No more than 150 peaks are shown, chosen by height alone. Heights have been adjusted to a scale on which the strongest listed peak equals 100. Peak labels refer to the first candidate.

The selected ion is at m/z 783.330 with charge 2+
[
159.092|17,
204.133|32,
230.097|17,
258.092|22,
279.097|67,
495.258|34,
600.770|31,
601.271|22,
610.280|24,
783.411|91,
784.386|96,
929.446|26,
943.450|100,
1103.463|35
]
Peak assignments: y2 +GK (204.13), y4 +YQ (495.26), y5 +D (610.28), y8 +GYL (943.45), y9 +C(cam) (1103.46), y10²⁺ +P (600.77), b2 +YD (279.10), int(PC(cam)-CO) (230.10), int(PC(cam)) (258.09), y10²⁺ iso1 (601.27)
Ranked matches: {"YDSPC(cam)GYLDYQGK": "99%"}
Mods: carbamidomethylation on C5
Molecular formula: C69H96N16O24S
Calculated monoisotopic mass: 1564.6504 Da
Share of listed intensity explained: 63%
Cleavages seen: 7 of 12
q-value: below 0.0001
Protein match: WG repeat-containing protein (PA3716, Q9HXS5)
Location: 272-284
Measured neutral mass: 1564.645 Da
Order taken from the database: Y1-D2, G6-L8, Y10-Q11, G12-K13

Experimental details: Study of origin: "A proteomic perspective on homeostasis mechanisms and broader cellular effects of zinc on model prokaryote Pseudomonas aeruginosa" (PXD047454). The sample was obtained from Pseudomonas aeruginosa PAO1. The peptides come from proteins digested with trypsin. The instrument in this experiment was Q Exactive.